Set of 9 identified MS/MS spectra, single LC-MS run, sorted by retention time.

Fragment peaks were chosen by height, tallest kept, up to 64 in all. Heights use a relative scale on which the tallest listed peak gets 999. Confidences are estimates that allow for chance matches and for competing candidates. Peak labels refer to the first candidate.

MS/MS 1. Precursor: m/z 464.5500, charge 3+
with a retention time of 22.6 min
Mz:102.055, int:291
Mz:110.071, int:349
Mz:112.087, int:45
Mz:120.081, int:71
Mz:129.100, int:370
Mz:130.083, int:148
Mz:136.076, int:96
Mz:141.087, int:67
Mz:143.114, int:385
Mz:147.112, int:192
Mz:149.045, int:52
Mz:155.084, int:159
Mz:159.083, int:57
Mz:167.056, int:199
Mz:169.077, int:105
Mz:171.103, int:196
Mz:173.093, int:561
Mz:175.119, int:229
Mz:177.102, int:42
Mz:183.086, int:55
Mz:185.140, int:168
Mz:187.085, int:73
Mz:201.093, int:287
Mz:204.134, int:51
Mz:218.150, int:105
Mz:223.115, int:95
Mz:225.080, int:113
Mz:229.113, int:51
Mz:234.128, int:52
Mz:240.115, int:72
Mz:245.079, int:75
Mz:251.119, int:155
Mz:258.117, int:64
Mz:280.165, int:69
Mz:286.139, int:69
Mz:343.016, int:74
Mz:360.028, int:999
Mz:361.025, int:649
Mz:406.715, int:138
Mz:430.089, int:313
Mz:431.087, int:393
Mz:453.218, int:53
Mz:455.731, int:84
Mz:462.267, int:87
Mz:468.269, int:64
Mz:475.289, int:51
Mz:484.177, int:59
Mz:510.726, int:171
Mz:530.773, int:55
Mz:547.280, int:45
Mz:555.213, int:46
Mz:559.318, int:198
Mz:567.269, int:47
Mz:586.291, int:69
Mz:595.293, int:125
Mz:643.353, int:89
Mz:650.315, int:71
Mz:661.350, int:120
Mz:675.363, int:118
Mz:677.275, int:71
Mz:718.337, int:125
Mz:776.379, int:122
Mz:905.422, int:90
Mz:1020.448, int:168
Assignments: y1 at 147.112, y2 at 218.150, y4 at 475.289, y6 at 661.350, y7 at 776.379, y8 at 905.422, y8^2+ at 453.218, y9 at 1020.448, y9^2+ at 510.726, y10^2+ at 567.269, a2 at 173.093, immonium E at 102.055
Candidates:
1) AEGLDEDGEKEAK isolated at M+1 [0.99]
Calculated monoisotopic mass: 1389.6260 Da | Protein: LDL receptor related protein associated protein 1 (LRPAP1, A0A8V0YXE7) | Protein's organism: Gallus gallus | Order not fixed by the main ion series: A1-G3, G8-E9, K10-E11

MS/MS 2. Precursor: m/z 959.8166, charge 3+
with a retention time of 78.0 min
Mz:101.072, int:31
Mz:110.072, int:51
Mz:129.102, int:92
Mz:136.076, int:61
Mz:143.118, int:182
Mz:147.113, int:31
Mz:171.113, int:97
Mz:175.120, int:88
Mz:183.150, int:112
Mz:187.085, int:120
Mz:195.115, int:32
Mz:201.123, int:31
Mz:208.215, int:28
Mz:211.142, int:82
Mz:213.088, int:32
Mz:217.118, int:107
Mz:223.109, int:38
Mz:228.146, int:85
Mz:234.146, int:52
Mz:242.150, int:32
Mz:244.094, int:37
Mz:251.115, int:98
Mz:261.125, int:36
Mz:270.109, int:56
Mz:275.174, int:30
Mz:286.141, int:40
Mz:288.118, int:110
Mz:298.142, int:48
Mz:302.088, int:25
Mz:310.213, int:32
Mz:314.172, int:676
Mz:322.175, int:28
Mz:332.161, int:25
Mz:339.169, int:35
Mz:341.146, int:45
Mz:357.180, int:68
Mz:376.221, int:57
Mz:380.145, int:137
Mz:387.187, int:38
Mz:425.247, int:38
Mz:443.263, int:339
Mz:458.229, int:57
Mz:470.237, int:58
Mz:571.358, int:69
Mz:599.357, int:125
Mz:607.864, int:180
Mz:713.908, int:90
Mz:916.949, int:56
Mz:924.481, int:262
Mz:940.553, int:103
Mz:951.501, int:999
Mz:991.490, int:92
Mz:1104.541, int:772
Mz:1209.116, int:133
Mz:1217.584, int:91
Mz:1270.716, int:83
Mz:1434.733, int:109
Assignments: y1 at 147.113, y2 at 275.174, y4 at 443.263, y5 at 571.358, y12 at 1270.716, y20^2+ at 991.490, y22^2+ at 1104.541, b2 at 171.113, b4 at 357.180, b5 at 458.229, y1-H2O at 129.102, b4-H2O at 339.169, a2 at 143.118, internal-PGD at 270.109, internal-VGE at 286.141, internal-GET at 288.118, internal-PEA at 298.142, internal-VGET at 387.187, immonium Q at 101.072
Candidates:
1) AVGETPIPEAGGPGDQEGTGEIELKPAQK isolated at M+2 [0.90]
Calculated monoisotopic mass: 2874.4247 Da | Protein: Microtubule actin crosslinking factor 1 (MACF1, A0A8V0Z4R2) | Protein's organism: Gallus gallus | Order not fixed by the main ion series: A1-V2, G3-E4, P6-I7, P8-E9, A10-E17, G18-L24, P26-A27

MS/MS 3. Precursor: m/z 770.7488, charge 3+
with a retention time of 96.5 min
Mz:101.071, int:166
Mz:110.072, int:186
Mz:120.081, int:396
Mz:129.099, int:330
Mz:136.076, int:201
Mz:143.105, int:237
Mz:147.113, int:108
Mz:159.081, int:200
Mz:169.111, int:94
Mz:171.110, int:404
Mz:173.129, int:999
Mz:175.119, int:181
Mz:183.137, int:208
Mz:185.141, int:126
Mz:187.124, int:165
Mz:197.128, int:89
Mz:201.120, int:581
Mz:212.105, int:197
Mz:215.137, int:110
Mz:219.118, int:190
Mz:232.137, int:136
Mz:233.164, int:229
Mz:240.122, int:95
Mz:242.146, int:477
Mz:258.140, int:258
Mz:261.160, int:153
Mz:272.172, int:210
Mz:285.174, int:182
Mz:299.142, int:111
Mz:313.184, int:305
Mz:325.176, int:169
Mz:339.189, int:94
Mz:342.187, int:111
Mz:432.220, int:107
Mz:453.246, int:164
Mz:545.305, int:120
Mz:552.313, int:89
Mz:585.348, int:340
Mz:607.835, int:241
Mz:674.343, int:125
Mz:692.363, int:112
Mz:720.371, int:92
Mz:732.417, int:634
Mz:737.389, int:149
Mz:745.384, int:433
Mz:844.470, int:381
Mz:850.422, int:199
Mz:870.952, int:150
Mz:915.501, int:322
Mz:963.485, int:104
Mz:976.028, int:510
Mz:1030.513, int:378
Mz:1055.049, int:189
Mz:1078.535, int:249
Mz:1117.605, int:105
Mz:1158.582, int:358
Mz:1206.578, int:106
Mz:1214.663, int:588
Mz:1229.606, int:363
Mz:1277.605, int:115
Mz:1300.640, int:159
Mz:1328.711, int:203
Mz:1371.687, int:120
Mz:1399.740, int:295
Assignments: y1 at 175.119, y2 at 272.172, y6 at 585.348, y7 at 732.417, y11 at 1117.605, y12 at 1214.663, y12^2+ at 607.835, y13 at 1328.711, y14 at 1399.740, y17^2+ at 870.952, y19^2+ at 976.028, y21^2+ at 1055.049, b2 at 201.120, b3 at 258.140, b11-NH3 at 1078.535, a2 at 173.129, internal-IF-CO at 233.164, internal-IF at 261.160, internal-PLNQ at 453.246, internal-PLNQV at 552.313, immonium Q at 101.071, immonium F at 120.081
Candidates:
1) TVGTPLNQVANPNSAIFGGAKPR isolated at M+1 [0.99]
Calculated monoisotopic mass: 2308.2288 Da | Protein: Eukaryotic translation initiation factor 4H (EIF4H, A0A8V1ANP9) | Protein's organism: Gallus gallus | Order not fixed by the main ion series: T1-V2, P5-L6, N7-V9, N13-I16, G18-K21

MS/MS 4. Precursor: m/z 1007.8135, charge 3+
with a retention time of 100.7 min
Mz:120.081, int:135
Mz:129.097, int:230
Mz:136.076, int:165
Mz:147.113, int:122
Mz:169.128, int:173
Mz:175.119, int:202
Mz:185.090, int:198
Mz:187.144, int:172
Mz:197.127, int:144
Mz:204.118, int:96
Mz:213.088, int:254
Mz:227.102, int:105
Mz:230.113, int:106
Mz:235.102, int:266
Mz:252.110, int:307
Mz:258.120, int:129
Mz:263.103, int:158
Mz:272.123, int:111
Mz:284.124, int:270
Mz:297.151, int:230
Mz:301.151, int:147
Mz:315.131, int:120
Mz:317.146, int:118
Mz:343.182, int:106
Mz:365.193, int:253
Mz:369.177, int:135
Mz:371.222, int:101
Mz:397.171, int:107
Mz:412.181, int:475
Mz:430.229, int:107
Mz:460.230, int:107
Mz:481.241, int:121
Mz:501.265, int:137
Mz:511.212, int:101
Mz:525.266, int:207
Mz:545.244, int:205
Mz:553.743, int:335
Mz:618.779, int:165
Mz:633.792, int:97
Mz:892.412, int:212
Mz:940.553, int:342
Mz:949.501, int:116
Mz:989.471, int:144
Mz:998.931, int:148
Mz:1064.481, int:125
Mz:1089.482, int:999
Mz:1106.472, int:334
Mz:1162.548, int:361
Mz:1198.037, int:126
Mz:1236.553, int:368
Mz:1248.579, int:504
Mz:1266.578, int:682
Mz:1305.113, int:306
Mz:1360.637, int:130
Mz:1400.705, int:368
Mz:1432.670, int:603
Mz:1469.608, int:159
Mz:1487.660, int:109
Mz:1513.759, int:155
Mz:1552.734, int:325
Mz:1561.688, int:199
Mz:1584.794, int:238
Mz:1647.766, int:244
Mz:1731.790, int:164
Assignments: y1 at 175.119, y9 at 1089.482, y9^2+ at 545.244, y10 at 1236.553, y10^2+ at 618.779, y12 at 1432.670, y13 at 1561.688, y15 at 1731.790, y21^2+ at 1162.548, y23^2+ at 1248.579, y24^2+ at 1305.113, b2 at 213.088, b3 at 284.124, b4 at 412.181, b5 at 525.266, y25-NH3^2+ at 1360.637, a2 at 185.090, internal-PV at 197.127, internal-EP at 227.102, immonium F at 120.081
Candidates:
1) DPAQITAPSDHGVGIEPVFPENTENTER isolated at M+1 [0.90]
Calculated monoisotopic mass: 3019.4159 Da | Protein: Tripeptidyl-peptidase 2 (TPP2, A0A1D5P774) | Protein's organism: Gallus gallus | Order not fixed by the main ion series: D1-P2, T6-A7, P8-V13, G14-I15, P17-V18, P20-E27

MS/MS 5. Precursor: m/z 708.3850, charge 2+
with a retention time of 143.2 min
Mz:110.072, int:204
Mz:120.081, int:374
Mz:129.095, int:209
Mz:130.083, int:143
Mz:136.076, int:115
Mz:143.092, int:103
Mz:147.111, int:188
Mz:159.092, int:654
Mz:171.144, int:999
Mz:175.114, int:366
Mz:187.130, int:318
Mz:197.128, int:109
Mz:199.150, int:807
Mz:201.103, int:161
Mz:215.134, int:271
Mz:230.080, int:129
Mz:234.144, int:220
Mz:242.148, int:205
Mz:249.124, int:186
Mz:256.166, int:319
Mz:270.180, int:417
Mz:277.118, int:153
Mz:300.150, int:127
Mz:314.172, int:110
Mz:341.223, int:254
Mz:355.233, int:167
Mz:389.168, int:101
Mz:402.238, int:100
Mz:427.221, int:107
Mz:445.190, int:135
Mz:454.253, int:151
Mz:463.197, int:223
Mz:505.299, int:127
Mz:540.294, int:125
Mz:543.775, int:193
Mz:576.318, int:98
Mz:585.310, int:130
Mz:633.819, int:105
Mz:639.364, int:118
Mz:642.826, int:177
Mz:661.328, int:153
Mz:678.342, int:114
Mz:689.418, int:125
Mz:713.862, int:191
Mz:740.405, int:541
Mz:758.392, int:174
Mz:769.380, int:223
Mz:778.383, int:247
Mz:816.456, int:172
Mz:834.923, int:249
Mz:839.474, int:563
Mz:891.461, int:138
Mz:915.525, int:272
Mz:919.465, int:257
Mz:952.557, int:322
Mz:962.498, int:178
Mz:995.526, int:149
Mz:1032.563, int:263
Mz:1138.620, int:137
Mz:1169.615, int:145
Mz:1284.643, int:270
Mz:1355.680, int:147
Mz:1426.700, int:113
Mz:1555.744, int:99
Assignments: y4 at 540.294, y6 at 740.405, y7 at 839.474, y8 at 952.557, b2 at 277.118, b3 at 463.197, b3-H2O at 445.190, b6-H2O at 758.392, a2 at 249.124, immonium H at 110.072, immonium F at 120.081, immonium W at 159.092
Candidates:
1) EFWLVTVLHDR isolated at M+1 [0.90]
Calculated monoisotopic mass: 1413.7405 Da | Protein: PrdX deacylase domain-containing protein 1 (PRORSD1P, A0A8V0YXW9) | Protein's organism: Gallus gallus | Order not fixed by the main ion series: E1-F2, T6-V7, L8-R11

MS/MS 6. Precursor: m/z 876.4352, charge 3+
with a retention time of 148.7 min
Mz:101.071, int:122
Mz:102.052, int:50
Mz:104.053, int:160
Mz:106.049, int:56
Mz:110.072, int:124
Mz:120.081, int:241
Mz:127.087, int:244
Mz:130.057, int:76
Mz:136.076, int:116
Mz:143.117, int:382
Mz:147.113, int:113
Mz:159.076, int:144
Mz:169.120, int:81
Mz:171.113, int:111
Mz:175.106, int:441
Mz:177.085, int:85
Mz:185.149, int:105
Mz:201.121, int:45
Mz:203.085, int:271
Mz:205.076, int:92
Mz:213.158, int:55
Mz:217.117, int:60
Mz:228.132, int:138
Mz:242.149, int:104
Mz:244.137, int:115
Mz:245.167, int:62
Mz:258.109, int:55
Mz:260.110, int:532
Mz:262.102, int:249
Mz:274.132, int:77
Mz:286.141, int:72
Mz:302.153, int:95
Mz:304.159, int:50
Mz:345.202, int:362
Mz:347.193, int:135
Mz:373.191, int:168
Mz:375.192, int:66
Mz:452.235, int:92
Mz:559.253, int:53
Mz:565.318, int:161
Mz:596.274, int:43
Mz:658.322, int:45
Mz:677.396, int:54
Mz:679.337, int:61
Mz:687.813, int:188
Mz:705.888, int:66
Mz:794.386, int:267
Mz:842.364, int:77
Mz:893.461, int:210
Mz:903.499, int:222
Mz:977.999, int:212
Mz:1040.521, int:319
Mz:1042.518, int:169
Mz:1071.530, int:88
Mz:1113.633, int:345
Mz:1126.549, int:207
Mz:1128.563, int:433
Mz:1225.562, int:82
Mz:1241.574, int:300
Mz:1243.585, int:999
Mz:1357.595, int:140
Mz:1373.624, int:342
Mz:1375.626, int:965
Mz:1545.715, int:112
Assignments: y1 at 147.113, y6 at 677.396, y8 at 903.499, y10 at 1113.633, y17^2+ at 977.999, y18^2+ at 1042.518, b3 at 228.132, y20-H2O^2+ at 1126.549, immonium Q at 101.071, immonium M at 104.053, immonium H at 110.072, immonium F at 120.081
Candidates:
1) GGLQEGEPMIC(+45.99)HTLPLPEGFQVVK isolated at M+2 [0.85]
Calculated monoisotopic mass: 2624.2801 Da | Protein: Transcriptional repressor CTCF (CTCF, Q08705) | Protein's organism: Gallus gallus | Order not fixed by the main ion series: G1-L3, Q4-G6, P8-L14, P15-L16, P17-E18, G19-V23

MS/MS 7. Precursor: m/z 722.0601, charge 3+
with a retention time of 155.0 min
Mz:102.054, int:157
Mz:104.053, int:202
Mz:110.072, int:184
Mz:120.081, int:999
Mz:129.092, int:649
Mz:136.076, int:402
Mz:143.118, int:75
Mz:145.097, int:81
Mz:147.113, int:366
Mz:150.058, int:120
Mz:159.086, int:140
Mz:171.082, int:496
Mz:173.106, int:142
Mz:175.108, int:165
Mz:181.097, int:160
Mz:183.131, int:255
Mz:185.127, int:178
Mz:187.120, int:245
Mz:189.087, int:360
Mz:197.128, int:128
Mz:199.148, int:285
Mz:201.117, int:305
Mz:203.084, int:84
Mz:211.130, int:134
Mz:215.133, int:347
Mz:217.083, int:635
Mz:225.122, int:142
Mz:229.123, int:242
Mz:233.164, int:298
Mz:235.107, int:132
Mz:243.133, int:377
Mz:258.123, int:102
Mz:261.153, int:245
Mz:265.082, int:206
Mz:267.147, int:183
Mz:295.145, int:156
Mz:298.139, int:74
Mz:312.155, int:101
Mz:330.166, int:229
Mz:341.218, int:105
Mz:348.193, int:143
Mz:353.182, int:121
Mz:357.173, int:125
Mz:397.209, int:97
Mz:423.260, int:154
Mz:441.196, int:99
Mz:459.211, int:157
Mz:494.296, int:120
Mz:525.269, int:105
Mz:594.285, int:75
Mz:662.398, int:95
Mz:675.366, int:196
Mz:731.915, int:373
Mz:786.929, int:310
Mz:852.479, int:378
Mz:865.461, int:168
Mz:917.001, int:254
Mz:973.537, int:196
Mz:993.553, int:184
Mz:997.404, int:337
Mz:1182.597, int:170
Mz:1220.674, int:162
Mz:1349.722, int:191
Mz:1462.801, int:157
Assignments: y1 at 147.113, y3 at 423.260, y4 at 494.296, y7 at 865.461, y8 at 993.553, y10 at 1220.674, y11 at 1349.722, y11^2+ at 675.366, y12 at 1462.801, y12^2+ at 731.915, y14^2+ at 852.479, y15^2+ at 917.001, y16^2+ at 973.537, b2 at 217.083, b3 at 330.166, b4 at 459.211, y13-H2O^2+ at 786.929, b3-H2O at 312.155, b4-H2O at 441.196, a2 at 189.087, internal-LAY at 348.193, internal-IEN at 357.173, immonium E at 102.054, immonium Y at 136.076
Candidates:
1) TDLELQIENLKEELAYLK isolated at M+2 [0.99]
Calculated monoisotopic mass: 2161.1518 Da | Order not fixed by the main ion series: T1-D2, L5-Q6, N9-L10, E12-L14, Y16-L17

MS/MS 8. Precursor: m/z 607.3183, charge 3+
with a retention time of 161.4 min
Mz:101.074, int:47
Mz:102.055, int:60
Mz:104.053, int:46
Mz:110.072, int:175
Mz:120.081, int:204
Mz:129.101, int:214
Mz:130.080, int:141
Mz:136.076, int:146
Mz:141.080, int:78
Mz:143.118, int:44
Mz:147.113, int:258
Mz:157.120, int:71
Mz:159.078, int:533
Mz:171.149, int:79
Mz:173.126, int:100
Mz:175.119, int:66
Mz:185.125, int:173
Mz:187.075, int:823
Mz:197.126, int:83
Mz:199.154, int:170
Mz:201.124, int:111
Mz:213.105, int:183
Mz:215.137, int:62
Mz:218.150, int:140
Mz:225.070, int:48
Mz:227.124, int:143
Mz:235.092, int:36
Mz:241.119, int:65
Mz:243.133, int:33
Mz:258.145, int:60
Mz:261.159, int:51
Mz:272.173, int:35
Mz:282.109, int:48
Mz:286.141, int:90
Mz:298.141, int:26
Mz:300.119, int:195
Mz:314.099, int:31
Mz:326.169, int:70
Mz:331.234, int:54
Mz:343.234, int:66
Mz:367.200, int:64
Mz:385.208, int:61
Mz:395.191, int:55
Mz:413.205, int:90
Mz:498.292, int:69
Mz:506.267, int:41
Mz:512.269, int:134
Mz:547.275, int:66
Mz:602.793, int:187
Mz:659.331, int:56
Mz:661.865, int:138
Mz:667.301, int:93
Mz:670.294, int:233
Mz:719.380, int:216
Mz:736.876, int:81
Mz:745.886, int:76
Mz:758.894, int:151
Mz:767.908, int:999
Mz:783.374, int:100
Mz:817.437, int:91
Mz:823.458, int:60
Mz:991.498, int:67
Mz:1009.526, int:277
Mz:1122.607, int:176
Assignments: y1 at 147.113, y2 at 218.150, y3 at 331.234, y9 at 1009.526, y10 at 1122.607, y12^2+ at 661.865, y13^2+ at 719.380, y14^2+ at 767.908, y15^2+ at 817.437, b2 at 187.075, b3 at 286.141, y1-H2O at 129.101, y2-NH3 at 201.124, y14-H2O^2+ at 758.894, a2 at 159.078, a3 at 258.145, internal-LT at 215.137, internal-PDS-H2O at 282.109, internal-PDS at 300.119, internal-PDSL at 413.205
Candidates:
1) DAVPDSLLGELTQQLAK plus a sodium ion in place of a proton (+21.982 Da), site not determined [0.90]
Protein: Macrophage migration inhibitory factor (MIF, Q02960) | Protein's organism: Gallus gallus

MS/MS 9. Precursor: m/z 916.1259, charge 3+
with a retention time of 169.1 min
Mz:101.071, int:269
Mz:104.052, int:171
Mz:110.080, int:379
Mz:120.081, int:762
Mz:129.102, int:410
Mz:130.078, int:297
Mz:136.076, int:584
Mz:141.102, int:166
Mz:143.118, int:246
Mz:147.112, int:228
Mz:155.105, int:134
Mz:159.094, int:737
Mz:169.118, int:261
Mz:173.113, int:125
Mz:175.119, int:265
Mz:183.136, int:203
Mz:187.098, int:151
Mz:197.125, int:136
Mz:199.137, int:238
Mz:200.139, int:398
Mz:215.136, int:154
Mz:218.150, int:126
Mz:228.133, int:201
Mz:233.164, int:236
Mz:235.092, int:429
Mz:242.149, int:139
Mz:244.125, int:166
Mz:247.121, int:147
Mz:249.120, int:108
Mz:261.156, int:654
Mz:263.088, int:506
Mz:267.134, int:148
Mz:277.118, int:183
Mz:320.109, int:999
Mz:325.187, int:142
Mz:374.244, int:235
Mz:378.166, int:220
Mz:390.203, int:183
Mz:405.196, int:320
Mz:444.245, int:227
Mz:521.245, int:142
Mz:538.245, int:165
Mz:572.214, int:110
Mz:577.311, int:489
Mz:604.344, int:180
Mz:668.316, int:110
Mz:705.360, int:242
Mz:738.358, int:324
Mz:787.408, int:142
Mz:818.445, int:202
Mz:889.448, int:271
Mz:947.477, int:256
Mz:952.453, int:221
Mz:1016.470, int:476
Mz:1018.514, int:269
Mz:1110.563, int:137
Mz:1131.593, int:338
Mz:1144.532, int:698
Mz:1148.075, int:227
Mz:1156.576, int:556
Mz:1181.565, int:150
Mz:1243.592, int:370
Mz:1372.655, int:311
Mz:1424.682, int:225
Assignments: y1 at 147.112, y2 at 218.150, y5 at 604.344, y9 at 1018.514, y10 at 1131.593, y14^2+ at 787.408, y21^2+ at 1156.576, b2 at 263.088, b3 at 320.109, y1-H2O at 129.102, y2-H2O at 200.139, y21-NH3^2+ at 1148.075, a2 at 235.092, internal-IPN at 325.187, internal-PNTAH at 521.245, internal-PNTAHF at 668.316, immonium Q at 101.071, immonium F at 120.081, immonium W at 159.094
Candidates:
1) C(+45.99)LGIPNTAHFANVTQIEDAVSLWAK isolated at M+2 [0.90]
Calculated monoisotopic mass: 2743.3462 Da | Protein: Splicing factor 3a subunit 3 (SF3A3, Q5F387) | Protein's organism: Gallus gallus | Order not fixed by the main ion series: C1-L2, P5-A11, N12-Q15, E17-V20, S21-W23

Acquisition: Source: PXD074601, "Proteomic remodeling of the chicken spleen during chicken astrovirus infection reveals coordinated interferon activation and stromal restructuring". The sample is from Gallus gallus. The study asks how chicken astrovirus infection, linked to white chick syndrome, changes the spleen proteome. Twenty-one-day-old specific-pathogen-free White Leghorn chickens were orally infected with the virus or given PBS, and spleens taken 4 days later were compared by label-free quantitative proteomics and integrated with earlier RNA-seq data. The sample: strain: specific-pathogen-free White Leghorn; material: spleen; time: 4 days post-infection. Digestion was done with trypsin. The mass spectrometer was Q Exactive.